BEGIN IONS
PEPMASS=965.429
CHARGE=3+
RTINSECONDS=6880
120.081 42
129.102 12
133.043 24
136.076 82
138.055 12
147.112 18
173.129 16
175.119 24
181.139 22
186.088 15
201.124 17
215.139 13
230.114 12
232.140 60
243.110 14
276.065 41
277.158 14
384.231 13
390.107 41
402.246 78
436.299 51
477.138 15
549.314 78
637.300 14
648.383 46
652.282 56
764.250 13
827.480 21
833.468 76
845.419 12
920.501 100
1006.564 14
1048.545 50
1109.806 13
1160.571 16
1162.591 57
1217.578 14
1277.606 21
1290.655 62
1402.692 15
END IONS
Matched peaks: [(175.12, "y1 +R"), (232.14, "y2 +G"), (402.25, "y4 +GL"), (549.31, "y5 +F"), (648.38, "y6 +V"), (833.47, "y8 +GQ"), (920.50, "y9 +S"), (1048.55, "y10 +Q"), (1162.59, "y11 +N"), (1290.66, "y13 +GA"), (276.07, "b2 +C(cam)D"), (390.11, "b3 +N"), (477.14, "b4 +S"), (133.04, "a1"), (173.13, "int(SL-28)"), (186.09, "int(QG)"), (201.12, "int(SL)"), (230.11, "int(TQ)"), (243.11, "int(NQ)"), (120.08, "Imm-F"), (136.08, "Imm-Y")]
ID: C(cam)DNSSMSLQMGYTQGANQSGQVFGLGR as its M+1 isotope (prob. 0.90)
Mods: carbamidomethylation on C1; Calculated mass: 2892.2589 Da; Bonds covered: 13 of 26; Species: Homo sapiens; Residues whose order the peaks leave open: C1-D2, S5-Q14, G15-A16, G20-Q21, G24-L25

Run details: The sample was taken from Homo sapiens. Recorded for this sample: strain: primary fibroblasts; material: cell pellet; genotype: wild type; time: 1 day of labeling; growth state: confluent quiescent. Digestion protease: trypsin. Note that fragmentation was by HCD.